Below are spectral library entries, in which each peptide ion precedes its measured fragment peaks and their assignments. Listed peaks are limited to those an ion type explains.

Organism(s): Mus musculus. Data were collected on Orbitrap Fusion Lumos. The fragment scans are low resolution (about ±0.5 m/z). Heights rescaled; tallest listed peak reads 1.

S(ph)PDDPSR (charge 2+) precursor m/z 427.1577
157.12 0.05 [y1-H2O]
167.10 0.10 [b2-H3PO4]
175.14 0.20 [y1]
244.18 0.06 [y2-H2O]
262.23 0.07 [y2]
282.13 0.37 [b3-H3PO4]
341.25 0.10 [y3-H2O]
343.80 0.13 [y6++]
359.24 1.00 [y3]
360.20 0.18 [y3 13C]
397.20 0.04 [b4-H3PO4]
474.30 0.21 [y4]
475.33 0.03 [y4 13C]
589.29 0.15 [y5]
590.25 0.05 [y5 13C]
686.37 0.05 [y6]
Confidence: firm, 99%